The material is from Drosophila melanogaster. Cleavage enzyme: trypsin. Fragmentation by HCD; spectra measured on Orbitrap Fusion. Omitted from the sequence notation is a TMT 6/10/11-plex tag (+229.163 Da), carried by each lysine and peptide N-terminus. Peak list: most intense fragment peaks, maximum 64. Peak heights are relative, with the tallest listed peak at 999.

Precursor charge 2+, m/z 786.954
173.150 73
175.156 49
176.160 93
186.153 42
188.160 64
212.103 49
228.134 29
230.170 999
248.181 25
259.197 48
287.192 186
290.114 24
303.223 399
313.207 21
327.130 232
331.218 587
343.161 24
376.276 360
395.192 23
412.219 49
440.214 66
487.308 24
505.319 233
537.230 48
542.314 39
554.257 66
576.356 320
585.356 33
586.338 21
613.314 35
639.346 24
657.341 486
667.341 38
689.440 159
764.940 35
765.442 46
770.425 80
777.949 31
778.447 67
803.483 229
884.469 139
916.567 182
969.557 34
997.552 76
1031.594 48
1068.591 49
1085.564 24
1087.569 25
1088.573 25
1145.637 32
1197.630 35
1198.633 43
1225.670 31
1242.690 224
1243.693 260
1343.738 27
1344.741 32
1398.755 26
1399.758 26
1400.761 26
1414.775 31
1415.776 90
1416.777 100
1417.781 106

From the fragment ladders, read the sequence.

Charge 2+ and m/z 786.954 put the neutral mass of the precursor at 1571.893 Da.

The y ladder begins at 19.018 (water plus a proton) and is read from the C-terminus:
y1 376.276: +357.258 = K(+229.16)
y2 505.319: +129.043 = E
y3 576.356: +71.037 = A
y4 689.440: +113.084 = L/I
y5 803.483: +114.043 = N
y6 916.567: +113.084 = L/I
y7 1031.594: +115.027 = D
y8 1145.637: +114.043 = N
y9 1242.690: +97.053 = P
End of the y ladder to MH+: 330.21 = T with the terminal +229.16

b ions read from the N-terminal end; the starting point is a proton (1.007):
b1 331.218: +330.211 = T with the terminal +229.16
b3 542.314: +211.096 = a gap that could be N + P
b4 657.341: +115.027 = D
b5 770.425: +113.084 = L/I
b6 884.469: +114.044 = N
b7 997.552: +113.083 = L/I
b8 1068.591: +71.039 = A
b9 1197.630: +129.039 = E
From: last b ion; to: whole peptide (MH+ - H2O); difference: 357.26 = K(+229.16)

The peptide TPNDINLAEK is the match, with a theoretical mass of 1571.892 Da. Telling L from I takes more than these masses.

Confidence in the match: very strong, 99%
Peak labels: 230.170 [whole tag] | 331.218 [b1] | 657.341 [b4] | 303.223 [a1] | 376.276 [y1] | 576.356 [y3] | 1243.693 [y9 M+1] | 505.319 [y2] | 327.130 [int PND] | 803.483 [y5] | 1242.690 [y9] | 916.567 [y6] | 689.440 [y4] | 884.469 [b6] | 770.425 [b5] | 997.552 [b7] | 778.447 [precursor-NH3²⁺] | 554.257 [int PNDIN] | 440.214 [int PNDI] | 212.103 [int PN] | 1068.591 [b8] | 1031.594 [y7] | 1198.633 [b9 M+1] | 542.314 [b3] | 667.341 [int PNDINL] | 1197.630 [b9] | 969.557 [a7] | 1145.637 [y8] | 777.949 [precursor-H2O²⁺] | 1225.670 [y9-NH3] | 228.134 [int IN] | 487.308 [y2-H2O] | 343.161 [int NDI]